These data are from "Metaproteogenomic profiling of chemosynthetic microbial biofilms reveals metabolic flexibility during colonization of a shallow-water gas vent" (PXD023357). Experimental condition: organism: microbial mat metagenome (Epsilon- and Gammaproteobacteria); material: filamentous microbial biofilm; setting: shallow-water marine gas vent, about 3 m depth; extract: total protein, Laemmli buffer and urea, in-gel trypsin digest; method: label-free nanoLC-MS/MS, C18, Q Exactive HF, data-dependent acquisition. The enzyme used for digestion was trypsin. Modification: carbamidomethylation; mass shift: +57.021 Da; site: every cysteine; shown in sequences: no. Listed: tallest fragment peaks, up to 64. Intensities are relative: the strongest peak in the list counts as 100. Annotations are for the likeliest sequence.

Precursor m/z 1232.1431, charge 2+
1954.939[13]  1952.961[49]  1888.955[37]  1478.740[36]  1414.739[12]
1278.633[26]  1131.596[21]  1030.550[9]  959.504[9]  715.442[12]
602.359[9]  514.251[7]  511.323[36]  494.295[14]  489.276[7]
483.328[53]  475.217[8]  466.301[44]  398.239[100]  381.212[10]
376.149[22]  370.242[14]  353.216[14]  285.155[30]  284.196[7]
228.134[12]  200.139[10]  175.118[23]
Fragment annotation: 175.118 [y1 +R] | 489.276 [y4 +NTV] | 602.359 [y5 +I] | 715.442 [y6 +I] | 959.504 [y8 +ED] | 1030.550 [y9 +A] | 1131.596 [y10 +T] | 1278.633 [y11 +M[+15.9949]] | 1478.740 [y13 +TV] | 1952.961 [y17] | 284.196 [b3 +LGL] | 398.239 [b4 +N] | 511.323 [b5 +I] | 1888.955 [y17-CH4SO] | 381.212 [b4-NH3] | 494.295 [b5-NH3] | 370.242 [a4] | 483.328 [a5] | 200.139 [int LN-CO] | 228.134 [int LN] | 285.155 [int GLN] | 376.149 [int PDY] | 475.217 [int PDYV]
Suggested sequence: LGLNIPDYVTVM[+15.9949]TAEDIINTVR
Confidence: very strong, 99%
Other contenders: -
Modifications: oxidation on M12 | Molecular formula: C108H179N27O36S | Intensity explained: 86% | Bonds covered: 12 of 21 | Observed mass: 2462.272 Da | Residues whose order the peaks leave open: L1-L3, P6-V9, T10-V11, E15-D16, N19-V21